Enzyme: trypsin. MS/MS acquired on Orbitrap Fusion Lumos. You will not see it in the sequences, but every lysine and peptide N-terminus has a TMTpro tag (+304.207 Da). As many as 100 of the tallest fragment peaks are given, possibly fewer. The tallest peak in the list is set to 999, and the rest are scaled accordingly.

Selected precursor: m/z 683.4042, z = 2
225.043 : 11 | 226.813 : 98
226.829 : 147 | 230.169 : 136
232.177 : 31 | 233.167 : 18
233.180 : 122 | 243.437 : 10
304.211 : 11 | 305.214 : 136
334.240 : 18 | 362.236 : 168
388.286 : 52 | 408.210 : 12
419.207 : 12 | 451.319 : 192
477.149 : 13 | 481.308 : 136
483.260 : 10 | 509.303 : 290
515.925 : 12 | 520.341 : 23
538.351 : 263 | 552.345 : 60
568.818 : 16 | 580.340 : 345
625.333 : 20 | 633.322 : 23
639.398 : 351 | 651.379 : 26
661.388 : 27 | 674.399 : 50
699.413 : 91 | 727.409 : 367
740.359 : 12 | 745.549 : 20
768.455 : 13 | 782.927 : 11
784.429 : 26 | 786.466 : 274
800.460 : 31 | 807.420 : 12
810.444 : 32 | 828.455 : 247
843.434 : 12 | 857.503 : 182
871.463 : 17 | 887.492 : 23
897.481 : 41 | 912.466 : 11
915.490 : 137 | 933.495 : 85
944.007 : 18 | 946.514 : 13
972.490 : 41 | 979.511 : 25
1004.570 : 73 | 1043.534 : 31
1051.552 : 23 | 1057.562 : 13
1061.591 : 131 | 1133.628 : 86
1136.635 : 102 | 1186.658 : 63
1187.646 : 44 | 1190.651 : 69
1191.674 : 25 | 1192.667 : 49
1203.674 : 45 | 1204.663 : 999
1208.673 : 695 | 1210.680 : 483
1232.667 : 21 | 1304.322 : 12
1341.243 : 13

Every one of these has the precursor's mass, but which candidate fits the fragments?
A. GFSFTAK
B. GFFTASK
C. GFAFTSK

Chosen: C (GFAFTSK). The matched b and y ions number 6 for A, 8 for B and 12 for C.

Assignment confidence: 99%
Explained peaks:
  451.32 y(1)
  538.35 y(2)
  639.40 y(3)
  786.47 y(4)
  857.50 y(5)
  1004.57 y(6)
  362.24 b(1)
  509.30 b(2)
  580.34 b(3)
  727.41 b(4)
  828.46 b(5)
  915.49 b(6)
  520.34 y(2)-H2O
  768.46 y(4)-H2O
  810.44 b(5)-H2O
  897.48 b(6)-H2O
  334.24 a(1)
  481.31 a(2)
  552.35 a(3)
  699.41 a(4)
  800.46 a(5)
  887.49 a(6)
  674.40 parent-H2O^2
  305.21 cleaved tag